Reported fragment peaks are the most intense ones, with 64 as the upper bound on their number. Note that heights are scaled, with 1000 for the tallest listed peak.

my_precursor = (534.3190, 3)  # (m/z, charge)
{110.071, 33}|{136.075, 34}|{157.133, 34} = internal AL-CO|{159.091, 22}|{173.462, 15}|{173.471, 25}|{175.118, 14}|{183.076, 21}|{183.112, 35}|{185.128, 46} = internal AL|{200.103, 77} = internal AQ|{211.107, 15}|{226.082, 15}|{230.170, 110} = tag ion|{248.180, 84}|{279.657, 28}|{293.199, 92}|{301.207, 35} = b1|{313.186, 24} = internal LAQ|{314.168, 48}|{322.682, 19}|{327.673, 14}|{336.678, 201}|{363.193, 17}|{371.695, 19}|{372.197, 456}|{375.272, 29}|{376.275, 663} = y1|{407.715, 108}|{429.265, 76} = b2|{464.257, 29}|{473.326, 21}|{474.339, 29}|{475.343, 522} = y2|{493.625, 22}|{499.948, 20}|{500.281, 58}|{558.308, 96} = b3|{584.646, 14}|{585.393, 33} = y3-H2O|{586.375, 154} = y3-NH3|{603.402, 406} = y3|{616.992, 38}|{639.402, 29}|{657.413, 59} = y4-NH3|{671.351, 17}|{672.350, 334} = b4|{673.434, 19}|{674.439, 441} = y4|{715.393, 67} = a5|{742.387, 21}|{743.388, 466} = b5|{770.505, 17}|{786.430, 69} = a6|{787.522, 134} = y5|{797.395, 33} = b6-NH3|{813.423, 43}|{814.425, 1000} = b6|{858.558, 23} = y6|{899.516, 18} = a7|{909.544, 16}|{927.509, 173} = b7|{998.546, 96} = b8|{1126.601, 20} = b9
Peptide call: [TMT6plex]-AQENAALAQVK[TMT6plex]
Confidence: high
Formula: C64[13C]8H123N17[15N]2O21 | Monoisotopic mass: 1599.9350 Da | Error: +0.1 ppm | Protein match: Nucleoporin NUP133 (NUP133, G0S9A7) | Position in protein: 963-973 | Taxon: Chaetomium thermophilum | Precursor neutral mass: 1599.935 Da | Residues whose order the peaks leave open: none

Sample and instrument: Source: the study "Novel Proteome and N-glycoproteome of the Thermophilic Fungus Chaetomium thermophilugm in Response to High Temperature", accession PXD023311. The sample was obtained from Thermochaetoides thermophila. Digest: trypsin. Which instrument and fragmentation? Q Exactive Plus and HCD.